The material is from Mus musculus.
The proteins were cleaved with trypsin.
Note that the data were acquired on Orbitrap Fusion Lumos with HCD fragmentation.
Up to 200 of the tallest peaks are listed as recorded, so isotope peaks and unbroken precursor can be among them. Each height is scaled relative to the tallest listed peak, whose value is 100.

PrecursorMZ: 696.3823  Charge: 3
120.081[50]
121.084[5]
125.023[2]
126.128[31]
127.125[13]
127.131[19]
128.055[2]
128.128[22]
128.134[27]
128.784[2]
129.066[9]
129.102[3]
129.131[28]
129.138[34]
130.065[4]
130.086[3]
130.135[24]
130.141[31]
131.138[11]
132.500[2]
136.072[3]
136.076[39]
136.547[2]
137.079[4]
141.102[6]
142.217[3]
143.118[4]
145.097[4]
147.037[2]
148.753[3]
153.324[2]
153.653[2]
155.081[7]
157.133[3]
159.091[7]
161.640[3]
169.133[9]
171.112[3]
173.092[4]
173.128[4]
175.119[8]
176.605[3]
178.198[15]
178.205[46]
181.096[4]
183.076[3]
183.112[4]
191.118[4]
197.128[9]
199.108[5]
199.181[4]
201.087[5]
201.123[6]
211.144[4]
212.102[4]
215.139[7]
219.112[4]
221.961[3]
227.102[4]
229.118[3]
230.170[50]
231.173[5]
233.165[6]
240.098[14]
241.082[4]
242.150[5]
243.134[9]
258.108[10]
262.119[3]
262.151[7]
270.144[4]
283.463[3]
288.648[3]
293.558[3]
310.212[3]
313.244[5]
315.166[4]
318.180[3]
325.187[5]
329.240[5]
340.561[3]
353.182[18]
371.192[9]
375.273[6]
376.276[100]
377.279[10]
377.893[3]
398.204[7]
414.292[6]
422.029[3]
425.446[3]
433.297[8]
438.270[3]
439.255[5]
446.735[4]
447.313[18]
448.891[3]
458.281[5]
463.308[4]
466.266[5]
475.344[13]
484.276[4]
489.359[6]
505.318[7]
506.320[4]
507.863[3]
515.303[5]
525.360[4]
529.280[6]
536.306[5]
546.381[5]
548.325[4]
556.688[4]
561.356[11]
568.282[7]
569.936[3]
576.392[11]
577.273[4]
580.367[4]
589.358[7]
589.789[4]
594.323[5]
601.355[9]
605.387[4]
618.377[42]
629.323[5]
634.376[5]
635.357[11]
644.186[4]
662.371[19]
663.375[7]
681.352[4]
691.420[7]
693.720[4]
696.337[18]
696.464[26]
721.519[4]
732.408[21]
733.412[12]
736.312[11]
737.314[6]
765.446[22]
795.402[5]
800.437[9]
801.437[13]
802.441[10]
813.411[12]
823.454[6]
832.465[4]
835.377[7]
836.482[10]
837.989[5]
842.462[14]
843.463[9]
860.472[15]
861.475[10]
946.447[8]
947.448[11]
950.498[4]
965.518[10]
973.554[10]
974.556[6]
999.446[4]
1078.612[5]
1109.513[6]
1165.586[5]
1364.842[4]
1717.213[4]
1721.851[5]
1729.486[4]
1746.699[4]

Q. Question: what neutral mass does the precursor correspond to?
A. The neutral mass is 2086.125 Da, from (m/z − 1.00728) × 3.

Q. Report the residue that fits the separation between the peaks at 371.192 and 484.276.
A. The difference is 113.084, which corresponds to leucine or isoleucine (L/I), residue mass 113.084.

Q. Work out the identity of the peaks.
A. 376.276 = y1+ +K(+229.16), 447.313 = y2+ +A, 561.356 = y3+ +N, 618.377 = y4+ +G, 765.446 = y5+ +F, 836.482 = y6+ +A, 965.518 = y7+ +E, 1078.612 = y8+ +L, 258.108 = b2+ +EQ, 371.192 = b3+ +L, 484.276 = b4+ +L, 813.411 = b7+ +QSN, 601.355 = y4-NH3+, 240.098 = b2-H2O+, 241.082 = b2-NH3+, 353.182 = b3-H2O+, 466.266 = b4-H2O+, 594.323 = b5-H2O+, 681.352 = b6-H2O+, 795.402 = b7-H2O+, 310.212 = int. PVL, 398.204 = int. SNPV, 439.255 = int. PVLE, 120.081 = Imm-F, 230.170 = whole tag, 126.128 = reporter ion, 127.125 = reporter ion, 127.131 = reporter ion, 128.128 = reporter ion, 128.134 = reporter ion, 129.131 = reporter ion, 129.138 = reporter ion, 130.135 = reporter ion, 130.141 = reporter ion, 131.138 = reporter ion, 121.084 = Imm-F M+1, 231.173 = whole tag M+1, 377.279 = y1+ M+1

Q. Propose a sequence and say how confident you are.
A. EQLLQSNPVLEAFGNAK(+229.16) (99%)

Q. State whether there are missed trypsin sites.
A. No.